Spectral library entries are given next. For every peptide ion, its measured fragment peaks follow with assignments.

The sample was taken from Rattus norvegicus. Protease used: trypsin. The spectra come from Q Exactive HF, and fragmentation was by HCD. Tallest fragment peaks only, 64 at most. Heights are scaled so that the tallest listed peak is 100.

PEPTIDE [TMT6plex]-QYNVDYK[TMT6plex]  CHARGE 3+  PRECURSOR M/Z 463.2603
101.072 = 7 [immonium Q]
102.056 = 4
107.050 = 5
110.072 = 42
120.081 = 12
123.056 = 21
136.076 = 72 [immonium Y]
141.103 = 5
158.093 = 6
159.093 = 5
169.098 = 5
175.120 = 15
175.157 = 5
215.104 = 5 [VD internal]
217.346 = 5
217.367 = 8
217.508 = 8
230.171 = 60 [cleaved tag]
238.638 = 8
248.181 = 44
251.102 = 7
273.214 = 5
295.661 = 9
301.208 = 23
330.237 = 4 [a1]
337.152 = 4
345.199 = 5
358.229 = 41 [b1]
359.029 = 14
360.029 = 35
361.026 = 18
367.231 = 6
375.276 = 4
376.276 = 100 [y1]
393.232 = 11
398.715 = 6
422.260 = 5
430.092 = 15
431.086 = 9
431.774 = 6
433.299 = 12
436.278 = 19
441.623 = 13
465.029 = 5
473.332 = 11
477.328 = 7
487.306 = 4
489.362 = 5
504.266 = 4 [b2-NH3]
507.289 = 5
521.293 = 30 [b2]
539.340 = 57 [y2]
544.342 = 5
572.359 = 5
607.342 = 8 [a3]
615.367 = 6
615.871 = 8
616.871 = 10
635.337 = 49 [b3]
654.367 = 34 [y3]
753.438 = 4 [y4]
768.377 = 5
769.399 = 5
849.430 = 9 [b5]
Estimated confidence: 99%

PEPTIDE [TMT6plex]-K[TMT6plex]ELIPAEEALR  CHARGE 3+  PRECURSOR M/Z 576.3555
102.056 = 15 [immonium E]
104.053 = 24
110.072 = 57
120.081 = 19
136.076 = 28
175.120 = 100 [y1]
185.093 = 17
201.124 = 13
217.221 = 85
230.171 = 53 [cleaved tag]
248.181 = 23
277.130 = 14
358.740 = 27 [b2++]
372.218 = 40
376.276 = 42
407.737 = 14
408.238 = 17
415.281 = 51 [b3++]
420.219 = 33
425.264 = 18
457.827 = 19
460.281 = 16
471.822 = 52 [b4++]
482.293 = 13
491.258 = 41
507.824 = 17
513.318 = 28
543.338 = 38
545.334 = 14
546.288 = 29
561.328 = 48
567.806 = 21
592.305 = 42
599.886 = 17
605.348 = 26
606.357 = 31
614.408 = 14
620.393 = 13 [b7++]
660.397 = 34
684.914 = 16 [b8++]
693.359 = 51
714.415 = 15
715.458 = 14
743.431 = 36
758.383 = 13
761.442 = 44
764.451 = 20
783.369 = 23
784.959 = 21
785.417 = 85 [y7]
785.956 = 26
786.440 = 38
786.965 = 28
794.399 = 55
795.407 = 63
814.474 = 19
815.469 = 22
832.479 = 45
833.490 = 51
834.479 = 21
882.443 = 15
993.506 = 13
994.498 = 17
995.508 = 20
Estimated confidence: 99%